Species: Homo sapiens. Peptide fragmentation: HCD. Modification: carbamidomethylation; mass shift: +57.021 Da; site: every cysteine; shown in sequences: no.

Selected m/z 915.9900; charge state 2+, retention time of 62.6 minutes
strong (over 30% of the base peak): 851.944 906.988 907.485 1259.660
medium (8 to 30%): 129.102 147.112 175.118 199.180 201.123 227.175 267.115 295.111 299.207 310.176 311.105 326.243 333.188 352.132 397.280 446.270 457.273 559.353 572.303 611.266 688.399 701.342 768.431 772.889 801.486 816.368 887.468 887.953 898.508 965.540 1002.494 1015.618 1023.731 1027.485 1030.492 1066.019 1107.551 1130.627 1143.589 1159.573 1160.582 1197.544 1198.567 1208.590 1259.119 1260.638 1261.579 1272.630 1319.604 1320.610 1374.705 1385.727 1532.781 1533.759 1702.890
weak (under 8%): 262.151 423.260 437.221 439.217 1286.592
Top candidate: KGLGTDEDTLIEILASR (99%)
Modifications: none
Chemical formula: C78H135N21O29
Theoretical neutral mass: 1829.9735 Da
Error: -4.4 ppm
Share of listed intensity explained: 57%
Organism: Homo sapiens
Neutral mass: 1829.965 Da
Order taken from the database: G2-L3, G4-T5, T9-L10
Ion assignments: 175.118 -> y1; 199.180 -> internal LI-28; 227.175 -> internal LI; 262.151 -> y2; 299.207 -> b3; 333.188 -> y3; 446.270 -> y4; 457.273 -> b5; 559.353 -> y5; 572.303 -> b6; 688.399 -> y6; 701.342 -> b7; 801.486 -> y7; 816.368 -> b8; 851.944 -> y16^2; 906.988 -> prec-18^2; 907.485 -> prec-17^2; 1015.618 -> y9; 1030.492 -> b10; 1130.627 -> y10; 1143.589 -> b11; 1259.660 -> y11; 1272.630 -> b12; 1374.705 -> y12; 1385.727 -> b13; 1532.781 -> y14; 1702.890 -> y16